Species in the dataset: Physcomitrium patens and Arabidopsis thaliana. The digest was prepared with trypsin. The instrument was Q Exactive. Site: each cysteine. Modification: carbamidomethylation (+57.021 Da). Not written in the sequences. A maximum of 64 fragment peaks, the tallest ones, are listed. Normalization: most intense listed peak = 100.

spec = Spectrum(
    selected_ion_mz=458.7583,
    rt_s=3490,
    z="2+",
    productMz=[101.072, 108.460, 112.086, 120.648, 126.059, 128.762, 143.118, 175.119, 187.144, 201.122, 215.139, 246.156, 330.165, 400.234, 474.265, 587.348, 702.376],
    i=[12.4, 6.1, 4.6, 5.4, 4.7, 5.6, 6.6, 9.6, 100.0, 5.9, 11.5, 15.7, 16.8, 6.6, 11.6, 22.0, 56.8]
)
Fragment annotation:
imm R-NH3	112.086
y1	175.119
a2	187.144
b2	215.139
y2	246.156
b3	330.165
y4	474.265
y5	587.348
y6	702.376
Rank 1: TLDLVEAR (fairly confident); else LTDIIDAR (doubtful)
The fragments do not clearly separate these candidates.
PTMs: none | Formula: C39H69N11O14 | Mass error: -0.5 ppm | Explained intensity: 82% | Bond coverage: 5 of 7 | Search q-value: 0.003 | Neutral mass: 915.502 Da | Order not shown by the fragments: T1-L2, V5-E6